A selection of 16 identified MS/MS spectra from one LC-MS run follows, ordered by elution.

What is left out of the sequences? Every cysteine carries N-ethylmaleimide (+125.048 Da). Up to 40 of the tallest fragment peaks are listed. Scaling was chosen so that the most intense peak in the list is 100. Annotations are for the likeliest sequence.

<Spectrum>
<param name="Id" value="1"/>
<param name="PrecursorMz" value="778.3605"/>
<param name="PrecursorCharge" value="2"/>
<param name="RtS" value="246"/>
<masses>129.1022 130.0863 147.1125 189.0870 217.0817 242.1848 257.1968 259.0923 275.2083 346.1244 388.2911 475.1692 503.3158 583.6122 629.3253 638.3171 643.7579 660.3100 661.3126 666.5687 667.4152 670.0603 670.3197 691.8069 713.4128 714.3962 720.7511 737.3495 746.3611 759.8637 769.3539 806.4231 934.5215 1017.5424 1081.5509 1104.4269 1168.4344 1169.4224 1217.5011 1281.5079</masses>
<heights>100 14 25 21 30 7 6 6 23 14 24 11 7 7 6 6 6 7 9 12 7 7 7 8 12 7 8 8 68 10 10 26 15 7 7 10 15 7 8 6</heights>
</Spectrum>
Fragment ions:
* 147.1125 = y1+
* 275.2083 = y2+
* 388.2911 = y3+
* 503.3158 = y4+
* 806.4231 = y7+
* 934.5215 = y8+
* 1081.5509 = y9+
* 670.3197 = y11++
* 217.0817 = b2+
* 346.1244 = b3+
* 475.1692 = b4+
* 1168.4344 = b10+
* 1281.5079 = b11+
* 129.1022 = y1-H2O+
* 130.0863 = y1-NH3+
* 257.1968 = y2-H2O+
* 661.3126 = y11-H2O++
* 1104.4269 = b10-CH4SO+
* 189.0870 = a2+
* 746.3611 = p-CH4SO++
* 769.3539 = p-H2O++
* 242.1848 = int. LK
* 259.0923 = int. EE
Top candidate: SEEEM[Oxidation]KSSEDLKK
Confidence in the match: 0.99
Could also be: none close
Chemical formula: C62H106N16O28S
Precursor error: -1.2 ppm
Taxon: Rattus norvegicus
Measured neutral mass: 1554.706 Da
Order not shown by the fragments: S1-E2, S7-E9

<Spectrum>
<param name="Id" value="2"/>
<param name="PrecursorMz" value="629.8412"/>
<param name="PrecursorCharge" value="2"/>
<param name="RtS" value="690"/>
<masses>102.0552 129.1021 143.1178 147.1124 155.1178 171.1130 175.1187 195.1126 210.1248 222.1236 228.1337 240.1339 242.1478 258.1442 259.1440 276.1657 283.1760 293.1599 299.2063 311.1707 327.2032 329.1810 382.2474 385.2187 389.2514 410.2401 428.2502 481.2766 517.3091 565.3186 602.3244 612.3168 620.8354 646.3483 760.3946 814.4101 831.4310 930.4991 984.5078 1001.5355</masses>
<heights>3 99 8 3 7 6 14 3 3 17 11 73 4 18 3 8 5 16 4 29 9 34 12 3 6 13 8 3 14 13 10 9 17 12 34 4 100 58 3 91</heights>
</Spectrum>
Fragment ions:
* 175.1187 = y1+
* 276.1657 = y2+
* 389.2514 = y3+
* 517.3091 = y4+
* 646.3483 = y5+
* 760.3946 = y6+
* 831.4310 = y7+
* 930.4991 = y8+
* 1001.5355 = y9+
* 565.3186 = y10++
* 258.1442 = b2+
* 329.1810 = b3+
* 428.2502 = b4+
* 814.4101 = y7-NH3+
* 984.5078 = y9-NH3+
* 240.1339 = b2-H2O+
* 311.1707 = b3-H2O+
* 410.2401 = b4-H2O+
* 481.2766 = b5-H2O+
* 102.0552 = a1+
* 620.8354 = p-H2O++
* 143.1178 = int. AV-CO
* 171.1130 = int. AV
* 242.1478 = int. QL
* 299.2063 = int. KAV
Top candidate: EKAVANEQLTR
Confidence in the match: 0.99
Could also be: none close
Chemical formula: C52H91N17O19
Precursor error: +0.1 ppm
Measured neutral mass: 1257.668 Da
Order not shown by the fragments: none

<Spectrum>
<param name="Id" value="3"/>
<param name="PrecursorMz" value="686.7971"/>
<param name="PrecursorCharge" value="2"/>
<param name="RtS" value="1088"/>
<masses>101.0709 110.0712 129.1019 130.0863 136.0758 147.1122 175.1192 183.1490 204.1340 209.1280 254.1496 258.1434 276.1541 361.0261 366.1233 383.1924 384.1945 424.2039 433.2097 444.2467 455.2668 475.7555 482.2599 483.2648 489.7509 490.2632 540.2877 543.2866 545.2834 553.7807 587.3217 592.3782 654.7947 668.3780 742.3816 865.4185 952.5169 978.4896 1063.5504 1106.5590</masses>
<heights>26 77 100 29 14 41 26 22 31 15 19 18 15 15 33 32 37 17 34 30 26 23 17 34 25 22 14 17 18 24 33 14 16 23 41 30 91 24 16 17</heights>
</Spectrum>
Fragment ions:
* 147.1122 = y1+
* 276.1541 = y2+
* 444.2467 = y4+
* 545.2834 = y5+
* 366.1233 = b2+
* 129.1019 = y1-H2O+
* 130.0863 = y1-NH3+
* 258.1434 = y2-H2O+
* 654.7947 = p-CH4SO++
* 110.0712 = Imm-H
Top candidate: HCVTM[Oxidation]DTPAEK
Confidence in the match: 0.99
Could also be: none close
Chemical formula: C56H89N15O21S2
Precursor error: -0.2 ppm
Taxon: Rattus norvegicus
Measured neutral mass: 1371.580 Da
Order not shown by the fragments: H1-C2, V3-D6, P8-A9

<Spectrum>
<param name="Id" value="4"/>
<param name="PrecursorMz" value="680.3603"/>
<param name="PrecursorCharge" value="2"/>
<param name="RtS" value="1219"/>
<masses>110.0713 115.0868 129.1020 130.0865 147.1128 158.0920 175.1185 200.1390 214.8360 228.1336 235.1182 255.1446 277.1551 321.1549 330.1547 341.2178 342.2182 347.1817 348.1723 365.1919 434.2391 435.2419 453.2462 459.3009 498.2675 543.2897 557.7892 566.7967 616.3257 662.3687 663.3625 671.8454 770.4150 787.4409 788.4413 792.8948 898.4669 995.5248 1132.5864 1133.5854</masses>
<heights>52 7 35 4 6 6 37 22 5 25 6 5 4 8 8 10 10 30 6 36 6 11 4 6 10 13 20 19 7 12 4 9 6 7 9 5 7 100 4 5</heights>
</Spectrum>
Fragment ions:
* 175.1185 = y1+
* 543.2897 = y5+
* 770.4150 = y7+
* 898.4669 = y8+
* 995.5248 = y9+
* 498.2675 = y9++
* 1132.5864 = y10+
* 566.7967 = y10++
* 228.1336 = b2+
* 365.1919 = b3+
* 158.0920 = y1-NH3+
* 255.1446 = y2-NH3+
* 557.7892 = y10-H2O++
* 347.1817 = b3-H2O+
* 200.1390 = a2+
* 671.8454 = p-NH3++
* 235.1182 = int. HP
* 453.2462 = int. PQNL
* 110.0713 = Imm-H
* 1133.5854 = y10+ M+1
Top candidate: NIHPQNLPSSPR
Confidence in the match: 0.99
Could also be: none close
Chemical formula: C58H94N20O18
Precursor error: +0.4 ppm
Taxon: Rattus norvegicus
Measured neutral mass: 1358.706 Da
Order not shown by the fragments: N1-I2, N6-L7, P8-P11

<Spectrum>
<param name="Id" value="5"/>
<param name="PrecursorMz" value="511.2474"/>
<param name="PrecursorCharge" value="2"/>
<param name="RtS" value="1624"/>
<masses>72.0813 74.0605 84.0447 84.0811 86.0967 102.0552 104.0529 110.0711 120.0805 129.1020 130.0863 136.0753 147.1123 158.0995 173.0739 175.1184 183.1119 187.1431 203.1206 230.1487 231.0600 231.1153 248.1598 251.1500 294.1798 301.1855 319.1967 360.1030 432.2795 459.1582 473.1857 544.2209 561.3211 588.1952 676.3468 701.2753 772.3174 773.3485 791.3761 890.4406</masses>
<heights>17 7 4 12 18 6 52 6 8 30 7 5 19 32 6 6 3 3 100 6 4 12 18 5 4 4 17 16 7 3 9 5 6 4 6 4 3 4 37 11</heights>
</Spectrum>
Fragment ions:
* 147.1123 = y1+
* 248.1598 = y2+
* 319.1967 = y3+
* 432.2795 = y4+
* 561.3211 = y5+
* 676.3468 = y6+
* 791.3761 = y7+
* 890.4406 = y8+
* 231.1153 = b2+
* 129.1020 = y1-H2O+
* 130.0863 = y1-NH3+
* 230.1487 = y2-H2O+
* 301.1855 = y3-H2O+
* 203.1206 = a2+
* 231.0600 = int. DD
* 360.1030 = int. DDE
* 473.1857 = int. DDEL
* 72.0813 = Imm-V
* 74.0605 = Imm-T
* 84.0447 = Imm-E-H2O
* 84.0811 = Imm-K-NH3
* 86.0967 = Imm-L/I
* 102.0552 = Imm-E
* 104.0529 = Imm-M
Top candidate: MVDDELATK
Confidence in the match: 0.99
Could also be: none close
Chemical formula: C42H72N10O17S
Precursor error: +0.5 ppm
Taxon: Rattus norvegicus
Measured neutral mass: 1020.480 Da
Order not shown by the fragments: none

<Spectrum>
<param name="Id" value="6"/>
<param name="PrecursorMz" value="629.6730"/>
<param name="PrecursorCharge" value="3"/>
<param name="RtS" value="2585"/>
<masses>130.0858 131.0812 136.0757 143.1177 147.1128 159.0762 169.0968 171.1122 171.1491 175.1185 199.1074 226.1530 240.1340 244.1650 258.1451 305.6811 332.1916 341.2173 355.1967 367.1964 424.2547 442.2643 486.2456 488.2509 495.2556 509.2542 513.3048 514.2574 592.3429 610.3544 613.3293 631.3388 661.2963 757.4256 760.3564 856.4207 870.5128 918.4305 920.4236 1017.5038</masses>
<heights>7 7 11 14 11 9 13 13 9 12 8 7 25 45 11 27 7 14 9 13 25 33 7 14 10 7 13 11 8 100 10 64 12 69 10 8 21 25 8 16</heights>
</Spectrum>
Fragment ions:
* 147.1128 = y1+
* 244.1650 = y2+
* 442.2643 = y4+
* 513.3048 = y5+
* 610.3544 = y6+
* 305.6811 = y6++
* 757.4256 = y7+
* 870.5128 = y8+
* 159.0762 = b2+
* 258.1451 = b3+
* 918.4305 = b9+
* 1017.5038 = b10+
* 509.2542 = b10++
* 130.0858 = y1-NH3+
* 226.1530 = y2-H2O+
* 424.2547 = y4-H2O+
* 592.3429 = y6-H2O+
* 240.1340 = b3-H2O+
* 131.0812 = a2+
* 169.0968 = int. PA
* 171.1122 = int. PT-CO
* 199.1074 = int. PT
* 367.1964 = int. PAPT
Top candidate: GTVVM[Oxidation]KDGNVIFPAPTPK
Confidence in the match: 0.99
Could also be: none close
Chemical formula: C85H139N21O25S
Precursor error: +0.0 ppm
Taxon: Rattus norvegicus
Measured neutral mass: 1885.997 Da
Order not shown by the fragments: G1-T2, V4-N9, P15-T16

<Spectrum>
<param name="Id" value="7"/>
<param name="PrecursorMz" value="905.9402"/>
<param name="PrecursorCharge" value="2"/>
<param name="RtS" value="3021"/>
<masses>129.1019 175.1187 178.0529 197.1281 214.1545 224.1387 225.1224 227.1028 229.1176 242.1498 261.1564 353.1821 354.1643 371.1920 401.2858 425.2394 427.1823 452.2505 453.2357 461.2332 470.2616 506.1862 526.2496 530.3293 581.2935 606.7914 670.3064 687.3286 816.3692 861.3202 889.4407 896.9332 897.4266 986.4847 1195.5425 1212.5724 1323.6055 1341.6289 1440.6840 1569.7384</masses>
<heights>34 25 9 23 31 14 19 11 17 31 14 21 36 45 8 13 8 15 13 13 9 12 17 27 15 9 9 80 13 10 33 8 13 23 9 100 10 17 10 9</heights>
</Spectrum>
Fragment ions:
* 261.1564 = y2+
* 461.2332 = y4+
* 687.3286 = y6+
* 816.3692 = y7+
* 986.4847 = y9+
* 1212.5724 = y11+
* 606.7914 = y11++
* 1341.6289 = y12+
* 1440.6840 = y13+
* 1569.7384 = y14+
* 242.1498 = b2+
* 371.1920 = b3+
* 470.2616 = b4+
* 129.1019 = y1-H2O+
* 670.3064 = y6-NH3+
* 1195.5425 = y11-NH3+
* 1323.6055 = y12-H2O+
* 224.1387 = b2-H2O+
* 225.1224 = b2-NH3+
* 353.1821 = b3-H2O+
* 354.1643 = b3-NH3+
* 452.2505 = b4-H2O+
* 453.2357 = b4-NH3+
* 581.2935 = b5-H2O+
* 214.1545 = a2+
* 896.9332 = p-H2O++
* 897.4266 = p-NH3++
* 227.1028 = int. EP
* 229.1176 = int. EV
* 427.1823 = int. EPEA
* 526.2496 = int. PEGLE
Top candidate: QLEVEPEGLEPEAENK
Confidence in the match: 0.99
Could also be: none close
Chemical formula: C77H123N19O31
Precursor error: +1.4 ppm
Taxon: Rattus norvegicus
Measured neutral mass: 1809.866 Da
Order not shown by the fragments: Q1-L2, P6-E7, G8-L9, P11-E12, A13-E14, N15-K16

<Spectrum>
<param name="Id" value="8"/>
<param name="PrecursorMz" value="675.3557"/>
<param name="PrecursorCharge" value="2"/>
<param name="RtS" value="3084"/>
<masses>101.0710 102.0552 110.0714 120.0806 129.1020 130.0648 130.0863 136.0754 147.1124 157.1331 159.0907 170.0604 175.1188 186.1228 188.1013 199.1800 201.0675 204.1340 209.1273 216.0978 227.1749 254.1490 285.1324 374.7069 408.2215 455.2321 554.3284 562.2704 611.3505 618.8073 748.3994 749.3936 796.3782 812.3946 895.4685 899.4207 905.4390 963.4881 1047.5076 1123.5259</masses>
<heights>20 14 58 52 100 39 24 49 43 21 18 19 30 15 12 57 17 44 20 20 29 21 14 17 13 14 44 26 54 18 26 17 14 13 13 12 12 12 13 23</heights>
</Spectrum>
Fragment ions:
* 147.1124 = y1+
* 204.1340 = y2+
* 554.3284 = y6+
* 611.3505 = y7+
* 748.3994 = y8+
* 374.7069 = y8++
* 895.4685 = y9+
* 1123.5259 = y10+
* 562.2704 = y10++
* 618.8073 = y11++
* 227.1749 = b2+
* 455.2321 = b3+
* 796.3782 = b6+
* 1047.5076 = b9+
* 129.1020 = y1-H2O+
* 130.0863 = y1-NH3+
* 186.1228 = y2-H2O+
* 199.1800 = a2+
* 254.1490 = int. PGV
* 285.1324 = int. FH
* 408.2215 = int. PPGVG
* 110.0714 = Imm-H
* 120.0806 = Imm-F
Top candidate: ILCFHGPPGVGK
Confidence in the match: 0.99
Could also be: none close
Chemical formula: C63H96N16O15S
Precursor error: +0.5 ppm
Taxon: Rattus norvegicus
Measured neutral mass: 1348.697 Da
Order not shown by the fragments: P7-G9

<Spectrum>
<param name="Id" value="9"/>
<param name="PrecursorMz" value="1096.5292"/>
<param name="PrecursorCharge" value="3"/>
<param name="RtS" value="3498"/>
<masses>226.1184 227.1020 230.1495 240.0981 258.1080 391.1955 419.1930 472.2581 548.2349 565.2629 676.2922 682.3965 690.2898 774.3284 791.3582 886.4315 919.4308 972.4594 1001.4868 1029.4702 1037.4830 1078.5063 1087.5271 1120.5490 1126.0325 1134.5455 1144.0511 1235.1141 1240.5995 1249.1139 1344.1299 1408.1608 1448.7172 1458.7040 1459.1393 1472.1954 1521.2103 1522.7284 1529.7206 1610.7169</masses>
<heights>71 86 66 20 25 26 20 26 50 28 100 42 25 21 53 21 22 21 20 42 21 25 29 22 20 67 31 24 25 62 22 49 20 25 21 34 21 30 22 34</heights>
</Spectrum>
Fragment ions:
* 791.3582 = y7+
* 1001.4868 = y9+
* 1448.7172 = y13+
* 1529.7206 = y27++
* 230.1495 = b2+
* 919.4308 = b8+
* 1037.4830 = b18++
* 1144.0511 = b20++
* 1249.1139 = b22++
* 1522.7284 = b27++
* 226.1184 = y2-H2O+
* 227.1020 = y2-NH3+
* 676.2922 = y6-H2O+
* 774.3284 = y7-NH3+
* 886.4315 = y8-H2O+
* 1472.1954 = y26-H2O++
* 1521.2103 = y27-NH3++
* 1078.5063 = b19-NH3++
* 1240.5995 = b22-NH3++
* 240.0981 = int. EQ-H2O
* 258.1080 = int. EQ
* 419.1930 = int. PTGY
* 548.2349 = int. PTGYE
* 690.2898 = int. PFSWGD
Top candidate: TKPFSWGDGNHTLFHNPHVNPLPTGYEQP
Confidence in the match: 0.90
Could also be: none close
Chemical formula: C151H211N41O43
Precursor error: +2.2 ppm
Taxon: Rattus norvegicus
Measured neutral mass: 3286.566 Da
Order not shown by the fragments: T1-K2, P3-D8, G9-N16, P17-H18, V19-N20, P21-L22, P23-E27, Q28-P29

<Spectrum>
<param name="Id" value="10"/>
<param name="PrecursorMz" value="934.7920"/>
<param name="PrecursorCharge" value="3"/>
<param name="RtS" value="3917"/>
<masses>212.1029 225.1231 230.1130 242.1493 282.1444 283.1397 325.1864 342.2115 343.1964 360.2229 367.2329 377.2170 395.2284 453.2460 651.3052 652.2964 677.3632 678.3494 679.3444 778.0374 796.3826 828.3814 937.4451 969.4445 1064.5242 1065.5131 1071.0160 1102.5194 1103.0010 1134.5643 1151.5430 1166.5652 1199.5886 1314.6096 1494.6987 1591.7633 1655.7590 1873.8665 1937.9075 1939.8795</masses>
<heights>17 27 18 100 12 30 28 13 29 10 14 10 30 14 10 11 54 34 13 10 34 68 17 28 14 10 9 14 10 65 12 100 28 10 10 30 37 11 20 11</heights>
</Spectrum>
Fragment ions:
* 678.3494 = y4+
* 1064.5242 = y8+
* 1151.5430 = y9+
* 1314.6096 = y10+
* 1655.7590 = y13+
* 828.3814 = y13++
* 1937.9075 = y16+
* 969.4445 = y16++
* 1166.5652 = y20++
* 242.1493 = b2+
* 343.1964 = b3+
* 1494.6987 = y12-CH4SO+
* 1591.7633 = y13-CH4SO+
* 796.3826 = y13-CH4SO++
* 937.4451 = y16-CH4SO++
* 1134.5643 = y20-CH4SO++
* 225.1231 = b2-NH3+
* 325.1864 = b3-H2O+
* 453.2460 = b4-H2O+
* 212.1029 = int. QT-H2O
* 230.1130 = int. QT
* 282.1444 = int. PPS
* 283.1397 = int. PGQ
* 395.2284 = int. PPSL
Top candidate: LQTQPPSLPGQPPM[Oxidation]YSGTIDCFRK
Confidence in the match: 0.90
Could also be: none close
Chemical formula: C124H192N32O38S2
Precursor error: +0.9 ppm
Taxon: Rattus norvegicus
Measured neutral mass: 2801.354 Da
Order not shown by the fragments: L1-Q2, P5-L8, P9-Q11, P12-M14, G17-D20, C21-K24

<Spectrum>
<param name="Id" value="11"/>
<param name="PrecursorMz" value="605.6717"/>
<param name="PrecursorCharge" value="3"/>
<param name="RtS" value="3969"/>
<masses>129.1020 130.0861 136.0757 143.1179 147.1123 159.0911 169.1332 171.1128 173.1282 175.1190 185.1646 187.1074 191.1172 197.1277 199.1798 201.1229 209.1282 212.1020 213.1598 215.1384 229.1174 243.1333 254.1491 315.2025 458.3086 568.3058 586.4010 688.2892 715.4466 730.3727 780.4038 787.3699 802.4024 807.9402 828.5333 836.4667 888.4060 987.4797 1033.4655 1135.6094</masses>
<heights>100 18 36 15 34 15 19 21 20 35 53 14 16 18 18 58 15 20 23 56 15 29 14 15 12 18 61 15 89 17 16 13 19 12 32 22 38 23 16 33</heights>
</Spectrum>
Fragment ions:
* 147.1123 = y1+
* 586.4010 = y5+
* 715.4466 = y6+
* 828.5333 = y7+
* 807.9402 = y13++
* 201.1229 = b2+
* 888.4060 = b7+
* 987.4797 = b8+
* 129.1020 = y1-H2O+
* 130.0861 = y1-NH3+
* 173.1282 = a2+
* 159.0911 = Imm-W
Top candidate: VTKEEWDVIEGLIRK
Confidence in the match: 0.90
Could also be: none close
Chemical formula: C82H135N21O25
Precursor error: -0.3 ppm
Taxon: Rattus norvegicus
Measured neutral mass: 1813.993 Da
Order not shown by the fragments: V1-T2, K3-D7, G11-R14

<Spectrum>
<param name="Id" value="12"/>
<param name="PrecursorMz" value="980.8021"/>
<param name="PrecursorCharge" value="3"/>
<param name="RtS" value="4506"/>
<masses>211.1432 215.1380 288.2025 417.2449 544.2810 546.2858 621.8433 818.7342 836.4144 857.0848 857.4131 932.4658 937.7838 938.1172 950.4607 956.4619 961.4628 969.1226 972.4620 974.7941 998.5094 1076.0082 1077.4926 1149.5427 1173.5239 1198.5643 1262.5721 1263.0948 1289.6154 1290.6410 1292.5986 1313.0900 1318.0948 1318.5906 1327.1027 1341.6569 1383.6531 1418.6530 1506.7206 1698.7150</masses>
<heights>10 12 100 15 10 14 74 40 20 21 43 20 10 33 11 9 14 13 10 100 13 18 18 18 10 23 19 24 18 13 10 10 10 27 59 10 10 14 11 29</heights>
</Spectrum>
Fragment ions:
* 288.2025 = y2+
* 417.2449 = y3+
* 546.2858 = y4+
* 621.8433 = y10++
* 932.4658 = y16++
* 1076.0082 = y19++
* 1149.5427 = y20++
* 857.0848 = y22+++
* 937.7838 = y24+++
* 1077.4926 = b9+
* 1292.5986 = b12+
* 1698.7150 = b15+
* 1262.5721 = b22++
* 1327.1027 = b23++
* 1383.6531 = b24++
* 998.5094 = y8-NH3+
* 1318.0948 = b23-H2O++
* 1318.5906 = b23-NH3++
* 215.1380 = a2+
* 974.7941 = p-H2O+++
* 857.4131 = y22+++ M+1
* 938.1172 = y24+++ M+1
Top candidate: ELEDRFASEASGYQDNIARLEEEIR
Confidence in the match: 0.90
Could also be: none close
Chemical formula: C124H194N36O47
Precursor error: -1.8 ppm
Taxon: Rattus norvegicus
Measured neutral mass: 2939.384 Da
Order not shown by the fragments: L2-E3, D4-R5, A7-E9, A10-G12, Y13-D15, N16-E21

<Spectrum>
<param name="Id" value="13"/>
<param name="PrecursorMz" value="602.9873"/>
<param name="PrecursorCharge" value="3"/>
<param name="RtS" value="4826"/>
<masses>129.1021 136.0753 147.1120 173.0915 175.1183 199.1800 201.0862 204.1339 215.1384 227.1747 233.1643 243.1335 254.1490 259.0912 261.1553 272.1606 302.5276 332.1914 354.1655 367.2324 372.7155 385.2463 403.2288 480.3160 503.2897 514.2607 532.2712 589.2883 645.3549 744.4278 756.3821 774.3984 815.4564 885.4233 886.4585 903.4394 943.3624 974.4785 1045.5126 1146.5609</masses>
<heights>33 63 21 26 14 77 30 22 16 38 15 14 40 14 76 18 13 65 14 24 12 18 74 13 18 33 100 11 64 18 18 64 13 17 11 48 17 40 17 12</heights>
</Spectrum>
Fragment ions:
* 147.1120 = y1+
* 204.1339 = y2+
* 261.1553 = y3+
* 332.1914 = y4+
* 403.2288 = y5+
* 532.2712 = y6+
* 645.3549 = y7+
* 774.3984 = y8+
* 903.4394 = y9+
* 974.4785 = y10+
* 1045.5126 = y11+
* 1146.5609 = y12+
* 227.1747 = b2+
* 385.2463 = b4+
* 129.1021 = y1-H2O+
* 514.2607 = y6-H2O+
* 756.3821 = y8-H2O+
* 885.4233 = y9-H2O+
* 367.2324 = b4-H2O+
* 480.3160 = b5-H2O+
* 744.4278 = b7-H2O+
* 815.4564 = b8-H2O+
* 199.1800 = a2+
* 173.0915 = int. TA
* 201.0862 = int. AE
* 215.1384 = int. TI
* 243.1335 = int. EI
* 254.1490 = int. LGT-H2O
* 259.0912 = int. EE
* 272.1606 = int. LGT
* 136.0753 = Imm-Y
Top candidate: LLGTIYTAAEEIEAAGGK
Confidence in the match: 0.99
Could also be: none close
Chemical formula: C80H131N19O28
Precursor error: -0.6 ppm
Taxon: Rattus norvegicus
Measured neutral mass: 1805.940 Da
Order not shown by the fragments: G3-T4, I5-Y6

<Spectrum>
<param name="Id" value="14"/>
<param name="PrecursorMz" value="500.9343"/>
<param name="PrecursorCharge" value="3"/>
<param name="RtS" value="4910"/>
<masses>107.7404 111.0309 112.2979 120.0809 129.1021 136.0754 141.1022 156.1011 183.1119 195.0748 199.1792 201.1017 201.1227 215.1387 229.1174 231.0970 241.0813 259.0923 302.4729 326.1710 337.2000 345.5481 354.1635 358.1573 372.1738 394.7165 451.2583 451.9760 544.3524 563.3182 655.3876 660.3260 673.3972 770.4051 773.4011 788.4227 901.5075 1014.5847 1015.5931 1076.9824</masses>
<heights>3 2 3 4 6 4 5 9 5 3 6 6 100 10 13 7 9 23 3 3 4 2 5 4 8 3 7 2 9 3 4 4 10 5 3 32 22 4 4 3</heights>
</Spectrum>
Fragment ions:
* 544.3524 = y5+
* 673.3972 = y6+
* 337.2000 = y6++
* 788.4227 = y7+
* 394.7165 = y7++
* 901.5075 = y8+
* 451.2583 = y8++
* 1014.5847 = y9+
* 229.1174 = b2+
* 358.1573 = b3+
* 129.1021 = y1-H2O+
* 655.3876 = y6-H2O+
* 770.4051 = y7-H2O+
* 563.3182 = y10-H2O++
* 201.1227 = a2+
* 231.0970 = int. EE-CO
* 241.0813 = int. EE-H2O
* 259.0923 = int. EE
* 354.1635 = int. IEE-H2O
* 372.1738 = int. IEE
* 1015.5931 = y9+ M+1
Top candidate: DIEEIIDELRAGK
Confidence in the match: 0.99
Could also be: none close
Chemical formula: C64H109N17O24
Precursor error: -1.4 ppm
Taxon: Rattus norvegicus
Measured neutral mass: 1499.781 Da
Order not shown by the fragments: D1-I2, L9-K13

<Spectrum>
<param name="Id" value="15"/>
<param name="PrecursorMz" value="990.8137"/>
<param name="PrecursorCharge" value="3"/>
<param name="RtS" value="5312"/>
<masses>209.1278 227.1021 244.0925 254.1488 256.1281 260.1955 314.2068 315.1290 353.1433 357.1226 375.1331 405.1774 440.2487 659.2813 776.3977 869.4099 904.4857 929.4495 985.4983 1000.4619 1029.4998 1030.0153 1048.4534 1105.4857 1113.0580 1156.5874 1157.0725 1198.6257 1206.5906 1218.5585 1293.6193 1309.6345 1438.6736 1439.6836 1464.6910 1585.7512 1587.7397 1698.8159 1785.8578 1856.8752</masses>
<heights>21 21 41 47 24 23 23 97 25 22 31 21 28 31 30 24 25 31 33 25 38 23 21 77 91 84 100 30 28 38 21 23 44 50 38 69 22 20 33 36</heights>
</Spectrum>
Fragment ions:
* 260.1955 = y2+
* 776.3977 = y7+
* 904.4857 = y8+
* 1309.6345 = y11+
* 1438.6736 = y12+
* 1585.7512 = y13+
* 1698.8159 = y14+
* 1785.8578 = y15+
* 1856.8752 = y16+
* 985.4983 = y17++
* 1113.0580 = y20++
* 1156.5874 = y21++
* 315.1290 = b3+
* 659.2813 = b6+
* 314.2068 = y3-NH3+
* 244.0925 = int. NE
* 256.1281 = int. SPA
* 357.1226 = int. NEM-H2O
* 375.1331 = int. NEM
* 440.2487 = int. PASLA
* 1439.6836 = y12+ M+1
Top candidate: ANEMNVSPASLASLFEEEFKQDMAALK
Confidence in the match: 0.99
Could also be: none close
Chemical formula: C129H204N32O44S2
Precursor error: +1.4 ppm
Measured neutral mass: 2969.419 Da
Order not shown by the fragments: A1-E3, M4-V6, P8-S10, E17-F19, Q21-A25, L26-K27

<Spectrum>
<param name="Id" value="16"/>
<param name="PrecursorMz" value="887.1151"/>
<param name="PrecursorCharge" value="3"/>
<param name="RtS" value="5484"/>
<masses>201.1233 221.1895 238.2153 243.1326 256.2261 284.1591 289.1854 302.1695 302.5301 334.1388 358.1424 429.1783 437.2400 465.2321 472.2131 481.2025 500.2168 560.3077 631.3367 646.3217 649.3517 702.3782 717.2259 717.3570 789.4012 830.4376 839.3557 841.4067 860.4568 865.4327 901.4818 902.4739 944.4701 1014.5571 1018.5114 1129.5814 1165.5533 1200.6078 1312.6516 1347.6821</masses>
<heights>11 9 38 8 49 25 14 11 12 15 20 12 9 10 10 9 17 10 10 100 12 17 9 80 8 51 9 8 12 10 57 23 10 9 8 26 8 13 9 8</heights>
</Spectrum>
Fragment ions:
* 289.1854 = y3+
* 646.3217 = y6+
* 717.3570 = y7+
* 830.4376 = y8+
* 901.4818 = y9+
* 1014.5571 = y10+
* 1129.5814 = y11+
* 1200.6078 = y12+
* 1347.6821 = y13+
* 302.1695 = b3+
* 465.2321 = b4+
* 649.3517 = b6+
* 1165.5533 = b12+
* 1312.6516 = b13+
* 201.1233 = y2-NH3+
* 284.1591 = b3-H2O+
* 560.3077 = b5-H2O+
* 631.3367 = b6-H2O+
* 702.3782 = b7-H2O+
* 789.4012 = b8-H2O+
* 860.4568 = b9-H2O+
* 1018.5114 = b11-H2O+
* 437.2400 = a4+
* 334.1388 = int. FAD
* 358.1424 = int. PME
* 429.1783 = int. APME
* 481.2025 = int. FFAD
* 500.2168 = int. PMEAA
Top candidate: TSLYLAASASAEFFADIALAPMEAAK
Confidence in the match: 0.99
Could also be: none close
Chemical formula: C121H187N27O38S
Precursor error: -0.6 ppm
Taxon: Rattus norvegicus
Measured neutral mass: 2658.323 Da
Order not shown by the fragments: T1-L3, L5-A6, A7-E12, P21-E23, A24-K26

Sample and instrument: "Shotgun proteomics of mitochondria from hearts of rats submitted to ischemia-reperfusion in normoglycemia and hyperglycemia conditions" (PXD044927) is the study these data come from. Taxonomy: Rattus norvegicus. Recorded for this sample: material: cardiac mitochondria; treatment: ex vivo ischemia-reperfusion; medium: hyperglycemic Krebs-Henseleit buffer. Digestion protease: trypsin. The mass spectrometer used for acquisition was Q Exactive HF.